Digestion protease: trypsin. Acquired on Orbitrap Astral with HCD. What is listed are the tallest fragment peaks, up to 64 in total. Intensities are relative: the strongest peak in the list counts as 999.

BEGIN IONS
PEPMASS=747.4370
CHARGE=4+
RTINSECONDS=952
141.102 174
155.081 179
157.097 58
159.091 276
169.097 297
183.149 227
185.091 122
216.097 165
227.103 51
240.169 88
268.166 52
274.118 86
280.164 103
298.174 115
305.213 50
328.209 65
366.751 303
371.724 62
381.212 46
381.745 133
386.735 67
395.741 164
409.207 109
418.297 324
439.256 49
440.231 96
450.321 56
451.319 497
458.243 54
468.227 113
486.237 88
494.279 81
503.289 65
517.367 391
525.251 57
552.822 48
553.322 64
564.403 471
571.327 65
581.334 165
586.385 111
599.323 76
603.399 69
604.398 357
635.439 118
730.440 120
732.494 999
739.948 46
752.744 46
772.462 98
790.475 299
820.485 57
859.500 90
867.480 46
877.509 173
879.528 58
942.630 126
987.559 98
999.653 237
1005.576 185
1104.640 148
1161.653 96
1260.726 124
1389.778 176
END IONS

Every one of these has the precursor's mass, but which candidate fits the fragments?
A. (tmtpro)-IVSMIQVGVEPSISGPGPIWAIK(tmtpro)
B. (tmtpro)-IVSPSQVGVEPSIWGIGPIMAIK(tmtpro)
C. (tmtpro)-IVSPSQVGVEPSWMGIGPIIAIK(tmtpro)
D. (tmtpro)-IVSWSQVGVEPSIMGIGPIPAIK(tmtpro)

D
The number of matched b and y ions is 6 for A, 6 for B, 6 for C and 17 for D.

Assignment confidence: 99%
Ion assignments:
- 141.10: internal PA-CO
- 155.08: internal GP
- 157.10: internal VG
- 159.09: W immonium
- 169.10: internal PA
- 185.09: internal PS
- 216.10: internal SQ
- 227.10: internal EP
- 268.17: internal IGP
- 274.12: internal SW
- 280.16: internal PSI-H2O
- 298.17: internal PSI
- 305.21: intact tag
- 366.75: y4++
- 418.30: b1+
- 451.32: y1+
- 486.24: internal PSIMG
- 517.37: b2+
- 564.40: y2+
- 586.39: b3-H2O+
- 599.32: internal PSIMGI
- 604.40: b3+
- 635.44: y3+
- 732.49: y4+
- 772.46: b4-H2O+
- 790.48: b4+
- 859.50: b5-H2O+
- 877.51: b5+
- 942.63: y6+
- 987.56: b6-H2O+
- 999.65: y7+
- 1005.58: b6+
- 1104.64: b7+
- 1161.65: b8+
- 1260.73: b9+
- 1389.78: b10+